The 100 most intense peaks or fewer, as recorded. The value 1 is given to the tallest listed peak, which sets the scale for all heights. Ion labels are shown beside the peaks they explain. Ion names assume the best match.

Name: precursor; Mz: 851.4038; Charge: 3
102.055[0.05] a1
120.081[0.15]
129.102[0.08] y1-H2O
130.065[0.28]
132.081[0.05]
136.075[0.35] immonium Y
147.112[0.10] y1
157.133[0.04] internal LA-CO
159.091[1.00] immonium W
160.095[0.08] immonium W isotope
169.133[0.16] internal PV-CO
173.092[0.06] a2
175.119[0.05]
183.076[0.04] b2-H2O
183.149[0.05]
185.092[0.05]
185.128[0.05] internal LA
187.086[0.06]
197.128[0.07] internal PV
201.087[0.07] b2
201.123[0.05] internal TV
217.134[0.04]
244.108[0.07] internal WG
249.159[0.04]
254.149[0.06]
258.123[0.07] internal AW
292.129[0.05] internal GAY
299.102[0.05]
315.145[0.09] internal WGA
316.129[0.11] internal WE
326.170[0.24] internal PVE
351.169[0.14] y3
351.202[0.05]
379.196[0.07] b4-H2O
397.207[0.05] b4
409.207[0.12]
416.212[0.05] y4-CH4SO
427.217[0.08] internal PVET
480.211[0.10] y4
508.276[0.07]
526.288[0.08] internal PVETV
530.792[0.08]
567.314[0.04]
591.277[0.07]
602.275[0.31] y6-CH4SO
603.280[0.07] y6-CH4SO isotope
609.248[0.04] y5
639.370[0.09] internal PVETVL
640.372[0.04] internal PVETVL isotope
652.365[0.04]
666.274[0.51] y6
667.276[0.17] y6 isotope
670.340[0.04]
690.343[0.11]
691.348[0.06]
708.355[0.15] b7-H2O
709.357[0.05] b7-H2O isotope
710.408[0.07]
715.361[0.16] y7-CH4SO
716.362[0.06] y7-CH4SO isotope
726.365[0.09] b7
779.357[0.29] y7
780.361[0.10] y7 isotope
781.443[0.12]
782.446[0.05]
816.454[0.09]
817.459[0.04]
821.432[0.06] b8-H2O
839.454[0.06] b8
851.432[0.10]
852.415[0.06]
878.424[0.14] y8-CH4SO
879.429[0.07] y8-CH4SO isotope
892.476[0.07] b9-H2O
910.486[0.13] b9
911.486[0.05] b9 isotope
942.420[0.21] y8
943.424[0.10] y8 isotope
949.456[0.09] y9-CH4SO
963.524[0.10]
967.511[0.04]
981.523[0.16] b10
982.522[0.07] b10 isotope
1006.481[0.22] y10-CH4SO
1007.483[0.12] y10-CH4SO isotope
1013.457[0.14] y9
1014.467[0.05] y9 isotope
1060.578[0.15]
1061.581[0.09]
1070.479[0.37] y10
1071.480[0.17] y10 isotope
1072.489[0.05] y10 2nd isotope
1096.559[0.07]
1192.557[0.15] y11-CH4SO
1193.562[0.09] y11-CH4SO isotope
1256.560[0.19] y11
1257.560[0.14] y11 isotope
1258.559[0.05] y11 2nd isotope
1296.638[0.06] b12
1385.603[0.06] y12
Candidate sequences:
  EAPVETVLAAWEWGAYLGEEGM[Oxidation]K (near certain, 99%)
Precursor error: -1.8 ppm
Share of listed intensity explained: 77%
Order not fixed by the main ion series: E1-A2, P3-V4, E5-V7, G21-M22

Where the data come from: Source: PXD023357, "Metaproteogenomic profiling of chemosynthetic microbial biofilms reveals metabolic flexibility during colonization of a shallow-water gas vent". Recorded for this sample: organism: microbial mat metagenome (Epsilon- and Gammaproteobacteria); material: filamentous microbial biofilm; setting: shallow-water marine gas vent, about 3 m depth; extract: total protein, Laemmli buffer and urea, in-gel trypsin digest; method: label-free nanoLC-MS/MS, C18, Q Exactive HF, data-dependent acquisition. Digestion enzyme: trypsin.